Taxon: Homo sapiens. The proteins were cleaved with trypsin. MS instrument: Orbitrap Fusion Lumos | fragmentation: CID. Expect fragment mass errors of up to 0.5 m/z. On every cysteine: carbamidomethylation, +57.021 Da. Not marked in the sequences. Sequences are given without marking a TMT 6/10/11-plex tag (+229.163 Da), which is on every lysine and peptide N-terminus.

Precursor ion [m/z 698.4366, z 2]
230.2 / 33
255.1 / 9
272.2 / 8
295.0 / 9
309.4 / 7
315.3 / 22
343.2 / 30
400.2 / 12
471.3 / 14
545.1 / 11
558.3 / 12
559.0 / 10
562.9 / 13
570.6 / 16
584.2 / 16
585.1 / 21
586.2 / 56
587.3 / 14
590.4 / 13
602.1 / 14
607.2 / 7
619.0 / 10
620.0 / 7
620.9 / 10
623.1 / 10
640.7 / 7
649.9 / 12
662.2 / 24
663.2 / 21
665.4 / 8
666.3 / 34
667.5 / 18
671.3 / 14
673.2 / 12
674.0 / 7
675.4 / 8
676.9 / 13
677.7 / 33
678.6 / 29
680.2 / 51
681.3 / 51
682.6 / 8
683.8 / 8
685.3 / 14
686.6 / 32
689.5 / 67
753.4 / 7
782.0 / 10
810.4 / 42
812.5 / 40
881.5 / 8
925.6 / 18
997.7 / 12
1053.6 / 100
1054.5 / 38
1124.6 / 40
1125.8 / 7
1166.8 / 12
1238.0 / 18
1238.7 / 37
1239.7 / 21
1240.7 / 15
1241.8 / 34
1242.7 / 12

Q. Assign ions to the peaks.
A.
y2: 272.2
y4: 471.3
y5: 584.2
y7: 810.4
y9: 1053.6
b2: 400.2
b3: 586.2
b5: 812.5
b6: 925.6
b8: 1124.6
y2-NH3: 255.1
a1: 315.3
a3: 558.3
y3 or b1: 343.2
precursor-H2O(2+): 689.5
b3 isotope: 587.3
y9 isotope: 1054.5
b8 isotope: 1125.8

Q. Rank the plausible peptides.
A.
#1 IGWLLLQAPR (99%)

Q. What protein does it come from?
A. Low affinity immunoglobulin gamma Fc region receptor III-B (FCGR3B, O75015), residues 106 to 115; it is shared, with other genes numbering 1.

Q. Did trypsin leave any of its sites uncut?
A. Zero.

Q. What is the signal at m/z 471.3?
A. The peak at m/z 471.3 comes from y4, that is, the last 4 residues (QAPR), charge 1+.

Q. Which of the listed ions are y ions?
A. y2, y4, y5, y7 and y9.